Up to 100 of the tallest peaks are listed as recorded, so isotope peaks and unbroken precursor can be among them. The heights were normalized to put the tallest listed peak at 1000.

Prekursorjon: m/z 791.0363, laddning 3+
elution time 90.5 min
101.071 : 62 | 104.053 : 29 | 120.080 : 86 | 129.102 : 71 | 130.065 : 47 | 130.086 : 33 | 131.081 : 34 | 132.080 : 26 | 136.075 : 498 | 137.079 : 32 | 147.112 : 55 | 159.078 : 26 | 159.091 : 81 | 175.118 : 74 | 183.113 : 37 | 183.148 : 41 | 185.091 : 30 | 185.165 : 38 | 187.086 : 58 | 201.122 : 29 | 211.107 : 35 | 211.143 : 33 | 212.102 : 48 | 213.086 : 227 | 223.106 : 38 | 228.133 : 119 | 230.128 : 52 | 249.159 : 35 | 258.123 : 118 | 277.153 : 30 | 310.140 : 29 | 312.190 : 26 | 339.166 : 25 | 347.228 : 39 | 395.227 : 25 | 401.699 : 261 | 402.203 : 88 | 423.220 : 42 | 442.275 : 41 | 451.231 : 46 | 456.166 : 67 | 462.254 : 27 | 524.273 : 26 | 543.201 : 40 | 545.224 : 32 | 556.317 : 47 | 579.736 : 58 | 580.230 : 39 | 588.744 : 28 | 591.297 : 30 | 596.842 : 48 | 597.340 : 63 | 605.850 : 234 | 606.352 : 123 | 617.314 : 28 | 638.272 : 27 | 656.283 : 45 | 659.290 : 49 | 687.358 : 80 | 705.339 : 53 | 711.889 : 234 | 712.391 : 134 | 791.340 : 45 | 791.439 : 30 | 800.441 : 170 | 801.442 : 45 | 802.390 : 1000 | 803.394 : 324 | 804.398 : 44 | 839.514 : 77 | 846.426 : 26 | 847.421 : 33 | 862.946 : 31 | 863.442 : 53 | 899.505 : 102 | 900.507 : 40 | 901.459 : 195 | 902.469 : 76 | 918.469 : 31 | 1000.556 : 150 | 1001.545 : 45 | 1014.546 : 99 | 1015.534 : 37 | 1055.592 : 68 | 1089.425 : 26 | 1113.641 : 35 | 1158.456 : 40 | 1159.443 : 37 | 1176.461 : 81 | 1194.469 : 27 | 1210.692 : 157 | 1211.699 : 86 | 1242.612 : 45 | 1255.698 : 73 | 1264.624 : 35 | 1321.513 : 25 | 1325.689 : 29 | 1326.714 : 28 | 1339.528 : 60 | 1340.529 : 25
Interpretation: AWTNWEM[+15.9949]ATSYLVPNEDSLK
Posterior probability: 0.99
Modified residues: oxidation on M7 | Calculated mass: 2370.0838 Da | Mass error: +1.4 ppm | Bonds covered: 10 of 19 | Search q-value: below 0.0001 | Neutral mass: 2370.087 Da | Order not fixed by the main ion series: A1-W2, T3-W5, E6-Y11, S18-L19
Ion assignments: 147.112 = y1 | 347.228 = y3 | 462.254 = y4 | 591.297 = y5 | 705.339 = y6 | 802.390 = y7 | 401.699 = y7++ | 901.459 = y8 | 451.231 = y8++ | 1014.546 = y9 | 258.123 = b2 | 659.290 = b5 | 129.102 = y1-H2O | 130.086 = y1-NH3 | 1339.528 = b11-H2O | 230.128 = a2 | 183.113 = int SL-H2O | 201.122 = int SL | 212.102 = int PN | 249.159 = int YL-CO | 277.153 = int YL | 543.201 = int PNEDS | 656.283 = int PNEDSL | 104.053 = M immonium | 136.075 = Y immonium | 159.091 = W immonium | 137.079 = Y immonium iso1 | 402.203 = y7++ iso1 | 803.394 = y7 iso1 | 804.398 = y7 iso2 | 902.469 = y8 iso1 | 1340.529 = b11-H2O iso1
Likely also present: SAPDPLTVIMNGPIR/2 at m/z 790.93, with 175.118 = y1 | 442.275 = y4 | 556.317 = y5 | 687.358 = y6 | 800.441 = y7 | 899.505 = y8 | 1000.556 = y9 | 1113.641 = y10 | 1210.692 = y11

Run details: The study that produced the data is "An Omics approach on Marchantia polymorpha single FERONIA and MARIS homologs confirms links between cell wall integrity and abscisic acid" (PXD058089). The material is from Marchantia polymorpha. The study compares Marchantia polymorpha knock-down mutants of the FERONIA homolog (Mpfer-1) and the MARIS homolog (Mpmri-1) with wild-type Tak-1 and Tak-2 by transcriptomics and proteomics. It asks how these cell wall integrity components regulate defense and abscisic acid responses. Sample conditions: run type: fraction series; material: thallus with rhizoids; pooled conditions: Tak-1, Tak-2, Mpfer-1, Mpmri-1; extract: strong cation exchange fractionation; fraction: SCX fraction 8. Proteins were digested with trypsin. Mass spectrometer: Q Exactive Plus. Fragmentation method: HCD.